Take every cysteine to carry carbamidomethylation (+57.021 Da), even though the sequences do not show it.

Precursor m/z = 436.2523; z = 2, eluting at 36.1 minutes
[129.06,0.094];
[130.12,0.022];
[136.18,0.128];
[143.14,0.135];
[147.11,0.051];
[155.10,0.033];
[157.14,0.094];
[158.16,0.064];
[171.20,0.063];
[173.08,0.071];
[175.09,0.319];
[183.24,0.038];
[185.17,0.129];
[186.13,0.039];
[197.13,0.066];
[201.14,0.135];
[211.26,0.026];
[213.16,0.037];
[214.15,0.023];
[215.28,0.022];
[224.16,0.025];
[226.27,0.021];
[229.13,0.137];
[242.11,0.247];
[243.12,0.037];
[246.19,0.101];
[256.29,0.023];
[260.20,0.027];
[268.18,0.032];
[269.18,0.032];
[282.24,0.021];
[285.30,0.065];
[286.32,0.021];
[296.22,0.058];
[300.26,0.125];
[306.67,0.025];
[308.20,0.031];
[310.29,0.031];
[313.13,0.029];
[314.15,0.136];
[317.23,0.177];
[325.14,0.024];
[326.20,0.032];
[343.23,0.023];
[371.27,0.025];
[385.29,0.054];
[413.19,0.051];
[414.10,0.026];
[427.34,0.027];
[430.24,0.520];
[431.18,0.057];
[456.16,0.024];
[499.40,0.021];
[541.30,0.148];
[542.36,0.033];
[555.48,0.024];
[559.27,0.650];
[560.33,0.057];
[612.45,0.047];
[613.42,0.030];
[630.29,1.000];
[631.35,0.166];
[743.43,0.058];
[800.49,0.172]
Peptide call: AGLAELAAR (confidence 60%); or LQAAGNAVK (confidence 40%)
The evidence is split between these peptides.
Precursor neutral mass: 870.490 Da
Explained peaks for the leading candidate:
175.09,y1
246.19,y2
317.23,y3
430.24,y4
559.27,y5
630.29,y6
743.43,y7
800.49,y8
129.06,b2
242.11,b3
313.13,b4
157.14,y1-H2O
229.13,y2-NH3
413.19,y4-NH3
541.30,y5-H2O
224.16,b3-H2O
431.18,y4 isotope
560.33,y5 isotope
631.35,y6 isotope

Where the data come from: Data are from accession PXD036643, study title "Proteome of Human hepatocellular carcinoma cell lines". Sample from Homo sapiens. Sample details: run type: fraction series; strain: HCCLM3; material: cultured cells; health: hepatocellular carcinoma; medium: DMEM with 10% fetal bovine serum; extract: whole-cell lysate tryptic peptides, high-pH reversed-phase fractionated; fraction: 3. The digest was prepared with trypsin. Instrument and fragmentation method: Q Exactive HF, HCD. The fragment scans are low resolution (about ±0.5 m/z).